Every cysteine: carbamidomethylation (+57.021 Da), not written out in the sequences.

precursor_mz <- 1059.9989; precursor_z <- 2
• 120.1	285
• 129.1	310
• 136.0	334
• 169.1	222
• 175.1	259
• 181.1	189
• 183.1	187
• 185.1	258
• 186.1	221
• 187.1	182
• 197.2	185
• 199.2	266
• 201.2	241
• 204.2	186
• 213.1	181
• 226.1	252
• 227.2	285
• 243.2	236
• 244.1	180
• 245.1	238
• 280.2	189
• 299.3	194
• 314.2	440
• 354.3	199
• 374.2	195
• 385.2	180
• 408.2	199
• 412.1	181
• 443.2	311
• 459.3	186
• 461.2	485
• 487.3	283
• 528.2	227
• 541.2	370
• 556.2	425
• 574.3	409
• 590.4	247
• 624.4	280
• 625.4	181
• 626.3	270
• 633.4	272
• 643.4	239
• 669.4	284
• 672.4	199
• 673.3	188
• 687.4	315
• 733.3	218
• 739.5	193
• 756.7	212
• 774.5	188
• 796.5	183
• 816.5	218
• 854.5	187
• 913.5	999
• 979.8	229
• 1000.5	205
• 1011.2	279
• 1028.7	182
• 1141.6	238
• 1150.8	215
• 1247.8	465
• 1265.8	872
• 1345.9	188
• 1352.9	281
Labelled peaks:
imm(F)	120.1
y1	175.1
b2	185.1
b3-H2O	314.2
b4-H2O	443.2
y4	459.3
b4	461.2
b5	574.3
y5	590.4
y12++	633.4
b6-H2O	669.4
b6	687.4
y7	816.5
b7	854.5
y8	913.5
y9	1000.5
p-H3PO4++	1011.2
y12	1265.8
Assignment: SPFEIIS(+79.97)PPASPPEMVGQR (tentative, 55%); else SPFEIISPPAS(+79.97)PPEMVGQR (tentative, 45%)
The doubt is over which residue is modified.

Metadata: The material is from Homo sapiens. Sample details: material: formalin-fixed paraffin-embedded brain tissue; clinical group: glioblastoma multiforme. The data come from Orbitrap Fusion Lumos. Expect fragment mass errors of up to 0.5 m/z.